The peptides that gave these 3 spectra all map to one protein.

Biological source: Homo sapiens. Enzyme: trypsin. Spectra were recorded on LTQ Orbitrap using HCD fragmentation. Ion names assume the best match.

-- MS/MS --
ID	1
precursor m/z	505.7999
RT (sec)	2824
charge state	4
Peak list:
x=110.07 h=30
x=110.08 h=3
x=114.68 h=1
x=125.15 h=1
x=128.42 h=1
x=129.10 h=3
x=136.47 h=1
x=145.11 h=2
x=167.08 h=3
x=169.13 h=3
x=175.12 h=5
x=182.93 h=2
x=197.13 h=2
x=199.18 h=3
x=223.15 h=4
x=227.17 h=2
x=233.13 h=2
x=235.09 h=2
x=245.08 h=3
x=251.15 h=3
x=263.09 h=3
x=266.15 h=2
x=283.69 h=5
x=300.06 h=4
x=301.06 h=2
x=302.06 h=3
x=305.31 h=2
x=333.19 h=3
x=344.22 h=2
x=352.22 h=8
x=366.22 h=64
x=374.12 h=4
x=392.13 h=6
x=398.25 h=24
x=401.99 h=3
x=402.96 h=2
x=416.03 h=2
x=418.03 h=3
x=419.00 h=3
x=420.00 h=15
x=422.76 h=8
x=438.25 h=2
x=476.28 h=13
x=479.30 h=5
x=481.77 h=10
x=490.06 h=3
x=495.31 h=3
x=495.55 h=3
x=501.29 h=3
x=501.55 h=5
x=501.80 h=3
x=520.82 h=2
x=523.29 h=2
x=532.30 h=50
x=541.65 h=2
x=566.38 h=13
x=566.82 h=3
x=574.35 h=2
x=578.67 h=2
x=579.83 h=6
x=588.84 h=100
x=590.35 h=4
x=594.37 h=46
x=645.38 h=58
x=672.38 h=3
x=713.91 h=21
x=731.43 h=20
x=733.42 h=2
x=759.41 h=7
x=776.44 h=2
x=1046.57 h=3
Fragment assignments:
- y1, 175.12
- y3, 333.19
- y7, 776.44
- y8++, 438.25
- y9++, 481.77
- y10++, 532.30
- y11++, 588.84
- y12++, 645.38
- y13++, 713.91
- y13+++, 476.28
- y15+++, 541.65
- b3, 398.25
- b4, 495.31
- b5, 594.37
- b6, 731.43
- b6++, 366.22
- b7++, 422.76
- b8++, 479.30
- y6-NH3, 672.38
- y7-NH3, 759.41
- y10-NH3, 1046.57
- y10-H2O++, 523.29
- y11-H2O++, 579.83
- a5, 566.38
- precursor-NH3++++, 501.55
- int PV-CO, 169.13
- int PV, 197.13
- int IL-CO, 199.18
- int HI-CO, 223.15
- int IL, 227.17
- int HI, 251.15
- immonium H, 110.07
- precursor-NH3++++ isotope, 501.80
Sequence: RIQPVHILTSVSSLRGTR
Estimated probability: 99%

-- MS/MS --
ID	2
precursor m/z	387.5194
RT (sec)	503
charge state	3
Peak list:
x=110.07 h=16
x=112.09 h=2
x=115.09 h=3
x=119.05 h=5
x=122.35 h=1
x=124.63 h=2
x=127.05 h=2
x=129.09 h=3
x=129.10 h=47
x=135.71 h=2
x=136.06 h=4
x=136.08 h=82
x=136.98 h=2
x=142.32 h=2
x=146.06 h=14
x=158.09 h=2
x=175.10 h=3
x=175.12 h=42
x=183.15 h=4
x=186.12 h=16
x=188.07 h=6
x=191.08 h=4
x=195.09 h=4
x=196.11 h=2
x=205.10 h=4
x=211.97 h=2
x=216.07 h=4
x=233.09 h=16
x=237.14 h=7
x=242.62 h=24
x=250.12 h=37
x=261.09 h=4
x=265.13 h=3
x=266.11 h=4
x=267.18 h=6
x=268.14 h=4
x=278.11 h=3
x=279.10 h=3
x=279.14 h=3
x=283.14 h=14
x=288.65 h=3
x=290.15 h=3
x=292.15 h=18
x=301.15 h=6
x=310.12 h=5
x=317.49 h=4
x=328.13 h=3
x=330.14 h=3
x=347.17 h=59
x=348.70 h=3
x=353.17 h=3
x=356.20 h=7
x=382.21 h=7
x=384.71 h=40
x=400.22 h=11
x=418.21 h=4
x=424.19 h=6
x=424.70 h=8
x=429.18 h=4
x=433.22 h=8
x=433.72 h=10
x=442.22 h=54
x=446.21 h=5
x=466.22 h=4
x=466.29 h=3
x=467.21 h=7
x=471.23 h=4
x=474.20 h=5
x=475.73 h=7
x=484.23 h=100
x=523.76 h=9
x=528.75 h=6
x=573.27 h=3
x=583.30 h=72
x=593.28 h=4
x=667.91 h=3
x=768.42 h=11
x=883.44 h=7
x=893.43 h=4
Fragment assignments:
- y1, 175.12
- y2, 290.15
- y3, 347.17
- y4, 484.23
- y4++, 242.62
- y5, 583.30
- y5++, 292.15
- y6++, 356.20
- y7, 768.42
- y7++, 384.71
- y8, 883.44
- y8++, 442.22
- y9++, 523.76
- b2, 278.11
- y1-NH3, 158.09
- y3-NH3, 330.14
- y4-H2O, 466.22
- y4-NH3, 467.21
- y8-H2O++, 433.22
- b2-NH3, 261.09
- a2, 250.12
- int GK, 186.12
- int HG, 195.09
- int VH, 237.14
- int YD, 279.10
- int DGK, 301.15
- int HGD, 310.12
- int DGKV, 400.22
- immonium H, 110.07
- immonium R-NH3, 112.09
- immonium Y, 136.08
Sequence: NYDGKVHGDR
Estimated probability: 99%

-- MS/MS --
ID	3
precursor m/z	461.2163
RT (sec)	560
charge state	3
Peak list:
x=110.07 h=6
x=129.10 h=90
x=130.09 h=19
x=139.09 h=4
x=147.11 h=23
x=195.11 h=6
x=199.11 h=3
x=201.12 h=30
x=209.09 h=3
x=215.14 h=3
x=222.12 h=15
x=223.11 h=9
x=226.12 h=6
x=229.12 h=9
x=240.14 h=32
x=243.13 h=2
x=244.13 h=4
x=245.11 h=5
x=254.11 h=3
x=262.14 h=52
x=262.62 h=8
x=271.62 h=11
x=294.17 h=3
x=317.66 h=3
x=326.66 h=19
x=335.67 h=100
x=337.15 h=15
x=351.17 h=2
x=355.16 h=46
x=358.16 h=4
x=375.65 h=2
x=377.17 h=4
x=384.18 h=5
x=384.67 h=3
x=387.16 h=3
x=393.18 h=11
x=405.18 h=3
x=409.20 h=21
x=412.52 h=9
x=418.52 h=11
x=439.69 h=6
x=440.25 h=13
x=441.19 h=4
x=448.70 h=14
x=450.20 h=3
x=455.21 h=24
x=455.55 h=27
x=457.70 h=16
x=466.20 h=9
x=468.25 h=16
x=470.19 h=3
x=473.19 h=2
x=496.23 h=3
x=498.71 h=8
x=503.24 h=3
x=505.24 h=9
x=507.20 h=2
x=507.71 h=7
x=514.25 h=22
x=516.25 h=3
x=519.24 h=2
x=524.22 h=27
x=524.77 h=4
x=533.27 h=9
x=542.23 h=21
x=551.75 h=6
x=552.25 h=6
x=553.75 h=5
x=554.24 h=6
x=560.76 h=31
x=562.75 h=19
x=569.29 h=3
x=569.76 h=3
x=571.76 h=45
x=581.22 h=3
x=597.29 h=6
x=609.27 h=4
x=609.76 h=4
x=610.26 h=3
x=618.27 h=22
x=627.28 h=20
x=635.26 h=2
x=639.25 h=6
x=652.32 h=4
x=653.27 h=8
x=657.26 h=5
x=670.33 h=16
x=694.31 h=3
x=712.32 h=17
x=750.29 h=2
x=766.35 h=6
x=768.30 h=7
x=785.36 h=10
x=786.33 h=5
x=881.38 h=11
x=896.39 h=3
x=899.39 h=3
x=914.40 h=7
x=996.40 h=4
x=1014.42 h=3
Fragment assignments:
- y1, 147.11
- y2, 262.14
- y3, 377.17
- y4, 533.27
- y5, 670.33
- y5++, 335.67
- y6, 785.36
- y6++, 393.18
- y7, 914.40
- y7++, 457.70
- y8++, 514.25
- y9++, 571.76
- b2, 240.14
- b3, 355.16
- b4, 468.25
- b5, 597.29
- b6, 712.32
- b8++, 503.24
- b9++, 560.76
- b10++, 618.27
- y1-H2O, 129.10
- y1-NH3, 130.09
- y2-H2O, 244.13
- y2-NH3, 245.11
- y5-H2O, 652.32
- y5-H2O++, 326.66
- y6-H2O++, 384.18
- y6-NH3++, 384.67
- y7-H2O, 896.39
- y7-H2O++, 448.70
- y8-H2O++, 505.24
- y9-H2O++, 562.75
- b2-H2O, 222.12
- b2-NH3, 223.11
- b3-H2O, 337.15
- b6-H2O, 694.31
- b9-H2O++, 551.75
- b10-H2O++, 609.27
- a4, 440.25
- a5, 569.29
- precursor-H2O+++, 455.21
- precursor-NH3+++, 455.55
- int DL-CO, 201.12
- int LE-CO, 215.14
- int DL, 229.12
- int LE, 243.13
- int HR, 294.17
- int DLE, 358.16
- int RDD, 387.16
- int DHR, 409.20
- int DLED, 473.19
- int DHRD, 524.22
- immonium H, 110.07
- b9-H2O++ isotope, 552.25
- b10-H2O++ isotope, 609.76
Sequence: [Gln->pyro-Glu]-QKDLEDHRDDK
Estimated probability: 99%

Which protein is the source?
Histone-lysine N-methyltransferase EZH2 (EZH2, Q15910).

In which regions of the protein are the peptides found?
RIQPVHILTSVSSLRGTR (64-81), NYDGKVHGDR (152-161), QKDLEDHRDDK (200-210).

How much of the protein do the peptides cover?
They cover 39 of 746 residues (5%).